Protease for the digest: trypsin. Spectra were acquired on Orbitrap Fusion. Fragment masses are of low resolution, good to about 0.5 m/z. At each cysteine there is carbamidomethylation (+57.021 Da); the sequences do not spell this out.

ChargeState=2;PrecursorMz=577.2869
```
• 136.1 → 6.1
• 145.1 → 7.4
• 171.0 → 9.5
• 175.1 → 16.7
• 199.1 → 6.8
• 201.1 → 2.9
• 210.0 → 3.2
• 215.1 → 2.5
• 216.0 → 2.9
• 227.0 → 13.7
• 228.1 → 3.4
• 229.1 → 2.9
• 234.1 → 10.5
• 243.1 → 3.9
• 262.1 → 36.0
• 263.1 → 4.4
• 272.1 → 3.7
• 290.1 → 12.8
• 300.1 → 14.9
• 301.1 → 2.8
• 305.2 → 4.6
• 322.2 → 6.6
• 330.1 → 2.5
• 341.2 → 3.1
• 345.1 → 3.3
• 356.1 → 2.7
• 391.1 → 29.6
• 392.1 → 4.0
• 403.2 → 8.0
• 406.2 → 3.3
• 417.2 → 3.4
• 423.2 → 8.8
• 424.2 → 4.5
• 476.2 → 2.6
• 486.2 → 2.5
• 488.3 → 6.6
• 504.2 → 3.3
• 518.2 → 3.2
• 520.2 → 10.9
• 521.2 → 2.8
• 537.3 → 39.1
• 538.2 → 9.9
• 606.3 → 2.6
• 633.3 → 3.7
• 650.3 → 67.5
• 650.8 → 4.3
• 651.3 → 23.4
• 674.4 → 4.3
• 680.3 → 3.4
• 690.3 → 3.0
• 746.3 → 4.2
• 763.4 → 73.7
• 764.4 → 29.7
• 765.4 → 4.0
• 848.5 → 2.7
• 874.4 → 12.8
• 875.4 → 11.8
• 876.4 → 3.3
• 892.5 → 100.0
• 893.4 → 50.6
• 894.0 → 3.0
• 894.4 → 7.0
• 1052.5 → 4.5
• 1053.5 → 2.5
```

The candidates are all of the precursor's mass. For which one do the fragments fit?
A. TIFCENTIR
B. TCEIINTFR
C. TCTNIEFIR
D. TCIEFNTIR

B, sequence TCEIINTFR. Matched b and y ions stand at 5 for A, 11 for B, 4 for C and 8 for D.

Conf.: 0.99
Explained peaks:
- y1, 175.1
- y2, 322.2
- y3, 423.2
- y4, 537.3
- y5, 650.3
- y6, 763.4
- y7, 892.5
- y8, 1052.5
- b2, 262.1
- b3, 391.1
- b4, 504.2
- y2-NH3, 305.2
- y3-NH3, 406.2
- y4-NH3, 520.2
- y5-NH3, 633.3
- y6-NH3, 746.3
- y7-H2O, 874.4
- b4-H2O, 486.2
- a2, 234.1
- a4, 476.2
- b3 iso1, 392.1
- y4-NH3 iso1, 521.2
- y4 iso1, 538.2
- y6 iso1, 764.4
- y7 iso1, 893.4
- y8 iso1, 1053.5